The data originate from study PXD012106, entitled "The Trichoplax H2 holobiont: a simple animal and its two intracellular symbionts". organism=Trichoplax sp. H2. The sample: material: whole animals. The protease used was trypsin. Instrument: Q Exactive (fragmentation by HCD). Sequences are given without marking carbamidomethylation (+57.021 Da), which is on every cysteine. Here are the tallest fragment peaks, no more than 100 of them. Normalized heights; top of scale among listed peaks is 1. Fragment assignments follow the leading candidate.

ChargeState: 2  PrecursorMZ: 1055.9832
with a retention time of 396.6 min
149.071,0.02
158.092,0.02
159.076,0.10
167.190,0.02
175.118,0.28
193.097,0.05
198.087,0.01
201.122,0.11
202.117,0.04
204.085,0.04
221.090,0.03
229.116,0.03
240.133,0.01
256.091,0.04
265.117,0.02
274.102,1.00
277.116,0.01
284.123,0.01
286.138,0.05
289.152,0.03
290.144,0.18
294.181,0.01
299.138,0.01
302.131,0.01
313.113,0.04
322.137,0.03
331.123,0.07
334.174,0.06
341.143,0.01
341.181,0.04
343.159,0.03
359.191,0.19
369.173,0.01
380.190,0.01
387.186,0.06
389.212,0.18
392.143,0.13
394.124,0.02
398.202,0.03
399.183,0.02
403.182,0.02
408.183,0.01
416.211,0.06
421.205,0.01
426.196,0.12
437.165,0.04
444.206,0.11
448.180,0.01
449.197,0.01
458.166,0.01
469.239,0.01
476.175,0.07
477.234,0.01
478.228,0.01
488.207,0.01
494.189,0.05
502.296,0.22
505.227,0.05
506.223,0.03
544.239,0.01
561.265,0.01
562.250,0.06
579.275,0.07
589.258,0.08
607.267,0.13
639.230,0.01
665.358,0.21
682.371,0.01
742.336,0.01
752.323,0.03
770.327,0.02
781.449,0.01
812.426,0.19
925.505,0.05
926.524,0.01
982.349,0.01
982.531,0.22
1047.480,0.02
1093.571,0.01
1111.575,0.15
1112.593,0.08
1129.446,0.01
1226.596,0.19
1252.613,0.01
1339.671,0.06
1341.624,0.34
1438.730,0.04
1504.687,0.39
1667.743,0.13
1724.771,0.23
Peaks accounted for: b_3 (274.102), y_12 (1504.687), y_11 (1341.624), y_1 (175.118), y_14 (1724.771), y_8 (982.531), y_4 (502.296), y_5 (665.358), y_10 (1226.596), y_6 (812.426), a_4 (359.191), y_2 (290.144), y_3 (389.212), y_9 (1111.575), y_13 (1667.743), b_6 (607.267), b_5-H2O (426.196), b_5 (444.206), internal-DI-CO (201.122), b_2 (159.076), b_6-H2O (589.258), a_6 (579.275), b_4 (387.186), internal-IGY (334.174), a_5 (416.211), internal-GDI (286.138), internal-GY-CO (193.097), y_7 (925.505), b_3-H2O (256.091), internal-DI (229.116), internal-GY (221.090), internal-GDIG (343.159), b_7-H2O (752.323), y_1-NH3 (158.092), internal-YDD (394.124), b_7 (770.327), b_4-H2O (369.173), y_9-H2O (1093.571), internal-DIGY (449.197), a_7 (742.336)
Peptide call: TGDIGYYDDEGLFYLVDR - near certain
Mods: none | Calculated monoisotopic mass: 2109.9531 Da | Explained intensity: 81% | Cleavages seen: 16 of 17 | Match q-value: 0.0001 | Protein match: 4-coumarate--CoA ligase (TRIADDRAFT_37979, B3S1W0) | Position in protein: 356-373 | Measured neutral mass: 2109.952 Da | Stretches of unproven order: T1-G2